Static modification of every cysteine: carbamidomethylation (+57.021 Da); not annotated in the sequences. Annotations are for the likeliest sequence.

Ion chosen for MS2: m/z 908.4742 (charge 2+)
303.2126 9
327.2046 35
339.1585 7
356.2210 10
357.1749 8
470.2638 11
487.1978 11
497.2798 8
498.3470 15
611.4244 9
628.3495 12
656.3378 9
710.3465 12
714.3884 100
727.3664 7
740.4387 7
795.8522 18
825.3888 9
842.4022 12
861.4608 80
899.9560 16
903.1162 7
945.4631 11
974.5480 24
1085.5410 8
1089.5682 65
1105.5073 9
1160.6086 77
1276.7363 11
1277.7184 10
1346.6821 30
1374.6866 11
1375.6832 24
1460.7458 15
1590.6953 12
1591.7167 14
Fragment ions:
356.2210	b3
357.1749	int ELN
470.2638	b4
487.1978	int NWAD
628.3495	a5
656.3378	b5
710.3465	b6-NH3
714.3884	y6
727.3664	b6
825.3888	b7-NH3
842.4022	b7
861.4608	y7
899.9560	precursor-NH3^2+
974.5480	y8
1085.5410	b9-NH3
1089.5682	y9
1160.6086	y10
1346.6821	y11
1460.7458	y12
Proposed sequence: LELNWADIFPTNLNR
Certainty: 99%
Mods: none | Elemental formula: C83H126N22O24 | Precursor error: +1.3 ppm | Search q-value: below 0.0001 | Measured neutral mass: 1814.934 Da | Order not fixed by the main ion series: L1-L3, P10-R15

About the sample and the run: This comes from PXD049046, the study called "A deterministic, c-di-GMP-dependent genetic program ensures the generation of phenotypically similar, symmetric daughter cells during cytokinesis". Sample species: Myxococcus xanthus. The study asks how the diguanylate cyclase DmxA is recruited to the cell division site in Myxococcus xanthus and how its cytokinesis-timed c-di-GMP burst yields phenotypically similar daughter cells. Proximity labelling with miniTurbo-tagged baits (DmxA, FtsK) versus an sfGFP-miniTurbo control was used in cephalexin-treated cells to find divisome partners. Experimental condition: material: cells; treatment: biotin 100 µM and cephalexin 35 µg/ml; time: 4 h; medium: 1% CTT liquid medium; extract: streptavidin enrichment of biotinylated proteins, on-bead tryptic digest. Digestion: trypsin. Spectra were recorded on Orbitrap Exploris 480 using HCD fragmentation.